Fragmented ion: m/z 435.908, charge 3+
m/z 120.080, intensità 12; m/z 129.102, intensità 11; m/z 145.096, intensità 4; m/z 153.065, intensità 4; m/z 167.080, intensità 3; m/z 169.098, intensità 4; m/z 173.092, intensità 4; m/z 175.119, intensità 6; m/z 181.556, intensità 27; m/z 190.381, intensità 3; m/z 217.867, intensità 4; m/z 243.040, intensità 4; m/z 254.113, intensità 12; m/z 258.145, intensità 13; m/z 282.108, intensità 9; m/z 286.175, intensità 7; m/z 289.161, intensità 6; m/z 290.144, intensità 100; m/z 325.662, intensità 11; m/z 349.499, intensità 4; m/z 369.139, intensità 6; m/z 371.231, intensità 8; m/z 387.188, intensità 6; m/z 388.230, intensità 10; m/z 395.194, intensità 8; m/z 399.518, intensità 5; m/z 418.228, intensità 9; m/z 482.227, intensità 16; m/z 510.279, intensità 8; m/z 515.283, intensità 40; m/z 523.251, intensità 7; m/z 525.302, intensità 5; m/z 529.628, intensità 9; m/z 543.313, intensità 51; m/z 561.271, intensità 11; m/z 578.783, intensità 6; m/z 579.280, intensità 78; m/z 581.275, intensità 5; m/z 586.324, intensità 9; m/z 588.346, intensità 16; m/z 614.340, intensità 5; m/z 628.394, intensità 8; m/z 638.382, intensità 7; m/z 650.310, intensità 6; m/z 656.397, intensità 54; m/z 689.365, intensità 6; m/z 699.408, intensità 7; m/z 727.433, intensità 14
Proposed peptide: KEITALAPSTM(+15.99)K
ID confidence: 0.99
Calculated mass: 1304.7010 Da
Matched intensity: 69%
Cleavages seen: 7 of 11
Neutral mass: 1304.702 Da
Residues whose order the peaks leave open: K1-E2, T4-A5, T10-K12
Assignments: y3 = 395.194; y4 = 482.227; y5 = 579.280; y5++ = 290.144; y6 = 650.310; y6++ = 325.662; b2 = 258.145; b3 = 371.231; b5 = 543.313; b6 = 656.397; b7 = 727.433; y1-H2O = 129.102; y4-CH4SO = 418.228; y5-CH4SO = 515.283; y5-H2O = 561.271; b5-H2O = 525.302; b6-H2O = 638.382; internal TA-CO = 145.096; internal AP = 169.098; internal TA = 173.092; internal ITA = 286.175

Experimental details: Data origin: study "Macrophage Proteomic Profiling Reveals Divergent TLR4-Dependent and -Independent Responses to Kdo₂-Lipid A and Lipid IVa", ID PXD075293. Sample source (organism): Mus musculus. Immortalized mouse bone-marrow-derived macrophages were stimulated with hexa-acylated Kdo2-lipid A or tetra-acylated lipid IVa extracellularly, by transfection, or by Pam3CSK4 priming followed by transfection (non-canonical inflammasome stimulation), and profiled by label-free proteomics. These runs are a pilot comparing acyloxyacyl hydrolase (AOAH) knockout and wild-type macrophages under double stimulation with Kdo2-lipid A. Sample details: strain: immortalized bone-marrow-derived macrophages (iBMDM); material: cells; genotype: AOAH knockout; treatment: Pam3CSK4 priming then transfected Kdo2-lipid A (double stimulation); time: 6 h priming then 24 h transfection. The proteins underwent trypsin digestion. The instrument was LTQ Orbitrap Elite, and the fragmentation method was HCD.